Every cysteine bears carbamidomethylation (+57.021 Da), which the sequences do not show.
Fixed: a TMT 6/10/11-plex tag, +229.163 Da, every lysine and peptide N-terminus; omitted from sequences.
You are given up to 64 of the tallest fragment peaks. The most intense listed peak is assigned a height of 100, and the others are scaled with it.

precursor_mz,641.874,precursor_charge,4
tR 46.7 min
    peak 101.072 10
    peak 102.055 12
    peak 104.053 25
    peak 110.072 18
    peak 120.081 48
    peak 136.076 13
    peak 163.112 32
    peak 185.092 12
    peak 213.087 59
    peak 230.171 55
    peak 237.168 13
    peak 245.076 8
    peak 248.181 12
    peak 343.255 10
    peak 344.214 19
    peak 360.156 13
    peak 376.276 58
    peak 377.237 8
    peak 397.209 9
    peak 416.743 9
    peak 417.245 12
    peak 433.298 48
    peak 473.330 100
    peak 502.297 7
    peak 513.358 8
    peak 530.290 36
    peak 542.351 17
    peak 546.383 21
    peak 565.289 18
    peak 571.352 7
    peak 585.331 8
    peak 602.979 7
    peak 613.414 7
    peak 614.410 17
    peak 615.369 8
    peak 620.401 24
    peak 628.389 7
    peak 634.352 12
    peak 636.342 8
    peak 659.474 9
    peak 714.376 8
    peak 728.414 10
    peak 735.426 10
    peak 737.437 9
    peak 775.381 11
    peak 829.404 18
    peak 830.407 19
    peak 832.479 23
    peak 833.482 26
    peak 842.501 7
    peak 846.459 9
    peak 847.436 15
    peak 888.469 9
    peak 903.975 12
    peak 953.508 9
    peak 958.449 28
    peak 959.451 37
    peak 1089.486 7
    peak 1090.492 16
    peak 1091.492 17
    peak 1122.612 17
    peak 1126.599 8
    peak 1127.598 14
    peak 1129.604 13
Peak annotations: 376.276 [y1], 433.298 [y2], 546.383 [y3], 659.474 [y4], 542.351 [y8++], 620.401 [y9++], 846.459 [b5], 847.436 [b12++], 565.289 [b12+++], 903.975 [b13++], 602.979 [b13+++], 953.508 [b14++], 102.055 [imm. E], 110.072 [imm. H], 230.171 [whole tag]
Leading candidate: W(diox)LAVDHENVRPDIVLLGK (prob. 80%)
Observed mass: 2563.467 Da

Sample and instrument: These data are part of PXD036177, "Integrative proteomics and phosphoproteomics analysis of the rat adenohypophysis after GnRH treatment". Taxonomy: Rattus norvegicus. Experimental condition: material: adenohypophysis; multiplexed conditions: negative control and GnRH (gonadorelin) treated. The proteins underwent trypsin digestion. MS2 spectra: HCD, acquired on Q Exactive HF.